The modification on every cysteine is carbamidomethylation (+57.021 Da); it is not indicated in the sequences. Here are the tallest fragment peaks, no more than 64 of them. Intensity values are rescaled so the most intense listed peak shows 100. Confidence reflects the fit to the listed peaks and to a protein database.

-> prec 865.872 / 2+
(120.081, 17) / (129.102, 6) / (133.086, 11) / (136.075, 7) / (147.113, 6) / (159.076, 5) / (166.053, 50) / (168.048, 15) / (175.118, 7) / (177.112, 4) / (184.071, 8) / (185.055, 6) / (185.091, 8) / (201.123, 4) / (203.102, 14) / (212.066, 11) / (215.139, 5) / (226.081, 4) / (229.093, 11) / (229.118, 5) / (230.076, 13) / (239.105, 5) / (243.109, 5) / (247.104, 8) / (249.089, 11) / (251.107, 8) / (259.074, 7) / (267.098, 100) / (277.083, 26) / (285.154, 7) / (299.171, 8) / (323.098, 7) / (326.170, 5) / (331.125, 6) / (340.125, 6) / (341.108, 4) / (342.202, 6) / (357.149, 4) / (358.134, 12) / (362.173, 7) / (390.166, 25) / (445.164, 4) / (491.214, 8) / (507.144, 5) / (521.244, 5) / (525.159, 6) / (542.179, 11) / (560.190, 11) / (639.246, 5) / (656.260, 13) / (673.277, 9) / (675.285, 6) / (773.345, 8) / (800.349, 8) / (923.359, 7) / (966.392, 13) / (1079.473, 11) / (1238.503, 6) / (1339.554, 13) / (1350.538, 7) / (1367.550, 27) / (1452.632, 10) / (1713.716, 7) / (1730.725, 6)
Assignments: b12 1367.550; a12 1339.554; b2-NH3 212.066; b2 229.093; y2 251.107; b12-NH3 1350.538; b8 923.359; parent 1730.725; b11 1238.503; b3-NH3 340.125; b3 357.149
Sequence: NNQSDIVNAIMELTM, carrying a calcium ion in place of two protons (+37.947 Da) at an undetermined site
Assignment confidence: 40%
Observed mass: 1729.729 Da

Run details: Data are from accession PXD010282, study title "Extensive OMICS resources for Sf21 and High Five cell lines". Organisms in this study: Spodoptera frugiperda and Trichoplusia ni. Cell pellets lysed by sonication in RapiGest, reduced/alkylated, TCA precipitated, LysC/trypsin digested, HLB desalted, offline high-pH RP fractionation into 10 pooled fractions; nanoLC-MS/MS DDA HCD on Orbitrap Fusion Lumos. Recorded for this sample: strain: Sf21; material: cells; extract: tryptic peptides, high pH reversed-phase prefractionated; method: MaxQuant Andromeda peak list, HCD FTMS. The sample was digested using trypsin. These are deconvoluted peaks, so an ion of higher charge, the precursor included, can appear at its 1+ m/z.